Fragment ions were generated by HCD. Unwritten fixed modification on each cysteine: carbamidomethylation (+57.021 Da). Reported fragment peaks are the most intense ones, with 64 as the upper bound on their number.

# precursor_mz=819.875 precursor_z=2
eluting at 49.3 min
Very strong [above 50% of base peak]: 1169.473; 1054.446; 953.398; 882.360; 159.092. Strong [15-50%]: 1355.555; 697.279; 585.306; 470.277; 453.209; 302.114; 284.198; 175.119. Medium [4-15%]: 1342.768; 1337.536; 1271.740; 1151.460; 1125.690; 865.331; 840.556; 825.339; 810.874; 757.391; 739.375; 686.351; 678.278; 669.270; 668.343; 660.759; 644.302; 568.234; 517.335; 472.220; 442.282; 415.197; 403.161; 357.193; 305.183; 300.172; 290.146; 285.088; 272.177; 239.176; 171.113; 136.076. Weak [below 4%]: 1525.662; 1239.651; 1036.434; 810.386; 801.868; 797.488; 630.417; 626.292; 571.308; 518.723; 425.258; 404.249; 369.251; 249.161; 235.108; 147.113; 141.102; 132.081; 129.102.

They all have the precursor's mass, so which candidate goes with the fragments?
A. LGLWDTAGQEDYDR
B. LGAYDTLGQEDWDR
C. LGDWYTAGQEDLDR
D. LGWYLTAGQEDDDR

A: LGLWDTAGQEDYDR.

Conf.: 99%
Ions assigned: 136.076 = imm. Y; 159.092 = imm. W; 171.113 = b2; 175.119 = y1; 272.177 = int(LW-CO); 284.198 = b3; 290.146 = y2; 300.172 = int(LW); 302.114 = int(WD); 357.193 = int(GLW); 403.161 = int(WDT); 415.197 = int(LWD); 442.282 = a4; 453.209 = y3; 470.277 = b4; 472.220 = int(GLWD); 518.723 = y9-H2O(2+); 568.234 = y4; 585.306 = b5; 668.343 = b6-H2O; 669.270 = y11-H2O(2+); 678.278 = y11(2+); 686.351 = b6; 697.279 = y5; 739.375 = b7-H2O; 757.391 = b7; 810.874 = precursor-H2O(2+); 825.339 = y6; 865.331 = y7-NH3; 882.360 = y7; 953.398 = y8; 1036.434 = y9-H2O; 1054.446 = y9; 1151.460 = y10-H2O; 1169.473 = y10; 1337.536 = y11-H2O; 1355.555 = y11; 1525.662 = y13